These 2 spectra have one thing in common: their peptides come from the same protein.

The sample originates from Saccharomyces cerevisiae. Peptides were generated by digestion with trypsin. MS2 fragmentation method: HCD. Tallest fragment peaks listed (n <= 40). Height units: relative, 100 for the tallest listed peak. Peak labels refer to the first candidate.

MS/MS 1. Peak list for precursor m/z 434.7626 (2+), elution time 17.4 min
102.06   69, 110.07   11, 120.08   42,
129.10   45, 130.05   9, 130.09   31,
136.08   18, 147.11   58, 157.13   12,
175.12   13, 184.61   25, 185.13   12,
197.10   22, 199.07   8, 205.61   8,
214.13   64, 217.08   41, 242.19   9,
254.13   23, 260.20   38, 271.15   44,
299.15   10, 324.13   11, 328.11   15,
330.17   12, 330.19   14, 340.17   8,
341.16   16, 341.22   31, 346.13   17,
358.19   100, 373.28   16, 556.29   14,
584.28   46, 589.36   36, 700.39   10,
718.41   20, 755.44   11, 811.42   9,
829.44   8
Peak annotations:
m/z 147.11: y1 +K
m/z 341.22: y3 +PP
m/z 755.44: y7
m/z 185.13: b2 +LA
m/z 129.10: y1-H2O
m/z 130.09: y1-NH3
m/z 157.13: a2
m/z 102.06: imm(E)
Candidate sequences:
1. LAETLPPK	strong
Further peaks fit a co-eluting peptide: NRSPEESELLK (3+, m/z 434.56): y2 260.20, b2 271.15, b3 358.19, y3 373.28, b5 584.28, y5 589.36

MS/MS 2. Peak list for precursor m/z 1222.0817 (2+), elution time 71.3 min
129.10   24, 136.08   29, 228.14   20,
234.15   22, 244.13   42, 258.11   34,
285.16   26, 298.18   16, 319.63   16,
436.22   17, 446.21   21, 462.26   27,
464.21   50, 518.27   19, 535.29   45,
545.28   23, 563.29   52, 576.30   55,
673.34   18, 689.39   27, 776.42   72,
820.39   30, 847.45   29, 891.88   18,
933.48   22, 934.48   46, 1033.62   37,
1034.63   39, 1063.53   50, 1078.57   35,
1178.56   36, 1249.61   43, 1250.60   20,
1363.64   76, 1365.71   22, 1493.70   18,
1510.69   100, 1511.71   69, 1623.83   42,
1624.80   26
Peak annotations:
m/z 234.15: y2 +SK
m/z 462.26: y4 +DL
m/z 576.30: y5 +N
m/z 689.39: y6 +I
m/z 776.42: y7 +S
m/z 847.45: y8 +A
m/z 934.48: y9 +S
m/z 1063.53: y10 +E
m/z 1178.56: y11 +D
m/z 1249.61: y12 +A
m/z 1363.64: y13 +N
m/z 1510.69: y14 +F
m/z 244.13: b3 +SGV
m/z 464.21: b5 +YG
m/z 563.29: b6 +V
m/z 820.39: b8 +QE
m/z 933.48: b9 +I
m/z 129.10: y1-H2O
m/z 1493.70: y14-NH3
m/z 446.21: b5-H2O
m/z 545.28: b6-H2O
m/z 673.34: b7-H2O
m/z 436.22: a5
m/z 535.29: a6
m/z 228.14: internal-VQ
m/z 258.11: internal-QE
m/z 285.16: internal-GVQ
m/z 518.27: internal-QEIF
m/z 136.08: imm(Y)
Candidate sequences:
1. SGVYGVQEIFNADESASINDLSK	strong

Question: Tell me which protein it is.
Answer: Intermediate cleaving peptidase 55 (ICP55, P40051).

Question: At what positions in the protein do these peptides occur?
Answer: LAETLPPK (77-84), SGVYGVQEIFNADESASINDLSK (157-179).

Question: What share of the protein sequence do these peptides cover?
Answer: 6%, that is 31 of 511 residues.